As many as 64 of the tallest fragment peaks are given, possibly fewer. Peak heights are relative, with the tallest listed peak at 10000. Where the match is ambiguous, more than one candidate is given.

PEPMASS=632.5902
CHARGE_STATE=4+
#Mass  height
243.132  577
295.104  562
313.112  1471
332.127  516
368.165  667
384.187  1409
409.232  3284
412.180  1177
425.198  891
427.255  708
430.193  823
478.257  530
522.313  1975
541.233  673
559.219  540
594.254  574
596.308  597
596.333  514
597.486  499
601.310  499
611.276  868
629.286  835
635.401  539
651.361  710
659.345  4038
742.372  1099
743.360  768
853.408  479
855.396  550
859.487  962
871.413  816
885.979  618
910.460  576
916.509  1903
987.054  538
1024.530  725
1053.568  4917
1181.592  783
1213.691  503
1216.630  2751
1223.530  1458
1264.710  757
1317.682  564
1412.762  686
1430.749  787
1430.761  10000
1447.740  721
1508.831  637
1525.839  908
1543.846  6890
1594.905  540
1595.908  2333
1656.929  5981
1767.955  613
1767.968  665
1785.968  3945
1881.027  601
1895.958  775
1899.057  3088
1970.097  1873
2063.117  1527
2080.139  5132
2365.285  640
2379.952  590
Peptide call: ESNVQALEILLTYHGSHLLPHR
Posterior probability: 0.99
PTMs: none
Molecular formula: C113H179N33O33
Calculated mass: 2526.3343 Da
Precursor mass error: -1.0 ppm
Cleavages seen: 15 of 21
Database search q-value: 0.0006
Protein: Neuroblastoma amplified sequence (Nbas, E9Q411)
Protein positions: 734-755
Species: Mus musculus
Neutral mass: 2526.332 Da
Residues the ladder does not order: E1-V4, S16-H17, P20-R22
Peaks accounted for:
  243.13 int LE
  313.11 b3-H2O
  409.23 y3
  412.18 b4-H2O
  427.26 int ALEI
  430.19 b4
  522.31 y4
  611.28 b6-H2O
  629.29 b6
  635.40 y5
  659.35 y11^2
  742.37 b7
  853.41 b8-H2O
  859.49 y7
  871.41 b8
  916.51 y8
  1053.57 y9
  1216.63 y10
  1317.68 y11
  1412.76 y12-H2O
  1430.76 y12
  1525.84 y13-H2O
  1543.85 y13
  1656.93 y14
  1767.97 y15-H2O
  1785.97 y15
  1899.06 y16
  1970.10 y17
  2080.14 y18-H2O

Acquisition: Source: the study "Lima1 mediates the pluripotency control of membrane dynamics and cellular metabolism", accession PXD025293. The biological source of the sample is Mus musculus. Sample details: treatment: proximity-dependent biotinylation of Lima1 interactors; extract: anti-biotin antibody enrichment of biotinylated peptides. Cleavage enzyme: trypsin. The instrument in this experiment was timsTOF Pro. Peaks come from MaxQuant's processed lists, in which most multiply charged fragments are given as 1+.